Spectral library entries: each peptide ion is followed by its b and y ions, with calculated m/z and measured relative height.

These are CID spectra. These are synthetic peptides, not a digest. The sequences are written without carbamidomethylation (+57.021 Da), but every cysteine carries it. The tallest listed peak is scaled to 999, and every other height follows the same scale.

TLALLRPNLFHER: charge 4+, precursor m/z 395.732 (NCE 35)
mz 175.119 intensity 27 [y1]
mz 215.139 intensity 671 [b2]
mz 221.114 intensity 48 [y3++]
mz 234.462 intensity 1 [y5+++]
mz 286.176 intensity 72 [b3]
mz 294.648 intensity 44 [y4++]
mz 304.162 intensity 83 [y2]
mz 334.726 intensity 34 [b6++]
mz 351.190 intensity 16 [y5++]
mz 356.861 intensity 29 [y8+++]
mz 383.253 intensity 10 [b7++]
mz 399.260 intensity 1 [b4]
mz 408.212 intensity 2 [y6++]
mz 426.256 intensity 14 [b11+++]
mz 432.251 intensity 686 [y10+++]
mz 440.274 intensity 13 [b8++]
mz 441.220 intensity 170 [y3]
mz 455.930 intensity 142 [y11+++]
mz 469.270 intensity 5 [b12+++]
mz 493.625 intensity 999 [y12+++]
mz 496.816 intensity 59 [b9++]
mz 512.344 intensity 3 [b5]
mz 534.789 intensity 55 [y8++]
mz 570.350 intensity 4 [b10++]
mz 588.289 intensity 46 [y4]
mz 591.331 intensity 643 [y9++]
mz 647.873 intensity 190 [y10++]
mz 668.445 intensity 3 [b6]
mz 683.391 intensity 40 [y11++]
mz 701.373 intensity 3 [y5]
mz 703.401 intensity 1 [b12++]
mz 879.541 intensity 2 [b8]
mz 912.469 intensity 4 [y7]
mz 992.625 intensity 1 [b9]

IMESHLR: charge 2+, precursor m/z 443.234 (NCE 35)
mz 175.119 intensity 176 [y1]
mz 245.132 intensity 28 [b2]
mz 288.203 intensity 46 [y2]
mz 299.636 intensity 76 [b5++]
mz 321.172 intensity 25 [y5++]
mz 356.178 intensity 21 [b6++]
mz 374.174 intensity 32 [b3]
mz 386.692 intensity 109 [y6++]
mz 425.262 intensity 999 [y3]
mz 461.206 intensity 27 [b4]
mz 512.294 intensity 58 [y4]
mz 598.265 intensity 59 [b5]
mz 641.337 intensity 105 [y5]
mz 711.349 intensity 63 [b6]
mz 772.377 intensity 37 [y6]

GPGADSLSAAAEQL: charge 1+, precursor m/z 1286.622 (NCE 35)
mz 389.203 intensity 1 [y3]
mz 398.167 intensity 111 [b5]
mz 460.240 intensity 9 [y4]
mz 485.199 intensity 27 [b6]
mz 531.277 intensity 38 [y5]
mz 598.283 intensity 137 [b7]
mz 602.314 intensity 29 [y6]
mz 685.315 intensity 81 [b8]
mz 689.346 intensity 130 [y7]
mz 756.352 intensity 179 [b9]
mz 802.430 intensity 46 [y8]
mz 827.389 intensity 311 [b10]
mz 889.463 intensity 111 [y9]
mz 898.427 intensity 318 [b11]
mz 1004.490 intensity 15 [y10]
mz 1027.469 intensity 612 [b12]
mz 1075.527 intensity 16 [y11]
mz 1132.548 intensity 41 [y12]
mz 1155.528 intensity 999 [b13]
mz 1229.601 intensity 29 [y13]

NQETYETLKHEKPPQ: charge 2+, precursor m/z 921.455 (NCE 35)
mz 341.182 intensity 655 [y3]
mz 372.151 intensity 18 [b3]
mz 432.240 intensity 1 [y7++]
mz 469.277 intensity 110 [y4]
mz 473.199 intensity 21 [b4]
mz 539.306 intensity 6 [y9++]
mz 554.269 intensity 1 [b9++]
mz 598.320 intensity 52 [y5]
mz 603.828 intensity 1 [y10++]
mz 622.799 intensity 1 [b10++]
mz 636.262 intensity 20 [b5]
mz 685.359 intensity 17 [y11++]
mz 687.320 intensity 13 [b11++]
mz 735.378 intensity 351 [y6]
mz 751.368 intensity 48 [b12++]
mz 765.305 intensity 26 [b6]
mz 799.894 intensity 154 [b13++]
mz 800.404 intensity 154 [y13++]
mz 848.420 intensity 126 [b14++]
mz 863.473 intensity 163 [y7]
mz 864.434 intensity 70 [y14++]
mz 866.353 intensity 41 [b7]
mz 976.557 intensity 66 [y8]
mz 979.437 intensity 78 [b8]
mz 1077.605 intensity 117 [y9]
mz 1107.532 intensity 32 [b9]
mz 1206.648 intensity 64 [y10]
mz 1244.591 intensity 6 [b10]
mz 1369.711 intensity 61 [y11]
mz 1373.633 intensity 230 [b11]
mz 1470.759 intensity 44 [y12]
mz 1501.728 intensity 999 [b12]
mz 1598.781 intensity 24 [b13]
mz 1599.801 intensity 31 [y13]

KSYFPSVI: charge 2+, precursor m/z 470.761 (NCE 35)
mz 132.102 intensity 1 [y1]
mz 216.134 intensity 5 [b2]
mz 231.170 intensity 44 [y2]
mz 263.637 intensity 1 [b4++]
mz 312.163 intensity 3 [b5++]
mz 318.202 intensity 6 [y3]
mz 355.679 intensity 9 [b6++]
mz 379.198 intensity 43 [b3]
mz 405.213 intensity 99 [b7++]
mz 415.255 intensity 285 [y4]
mz 526.266 intensity 270 [b4]
mz 562.324 intensity 52 [y5]
mz 623.319 intensity 14 [b5]
mz 710.351 intensity 99 [b6]
mz 725.387 intensity 8 [y6]
mz 809.419 intensity 999 [b7]
mz 812.419 intensity 1 [y7]

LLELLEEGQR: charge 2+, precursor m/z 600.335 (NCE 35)
mz 175.119 intensity 28 [y1]
mz 227.175 intensity 218 [b2]
mz 303.178 intensity 72 [y2]
mz 356.218 intensity 288 [b3]
mz 360.199 intensity 330 [y3]
mz 366.188 intensity 17 [y6++]
mz 469.302 intensity 348 [b4]
mz 487.251 intensity 172 [y8++]
mz 489.242 intensity 405 [y4]
mz 543.793 intensity 61 [y9++]
mz 582.386 intensity 652 [b5]
mz 618.284 intensity 999 [y5]
mz 711.429 intensity 198 [b6]
mz 731.368 intensity 615 [y6]
mz 840.471 intensity 190 [b7]
mz 844.452 intensity 405 [y7]
mz 897.493 intensity 74 [b8]
mz 973.495 intensity 534 [y8]
mz 1025.551 intensity 91 [b9]
mz 1086.579 intensity 17 [y9]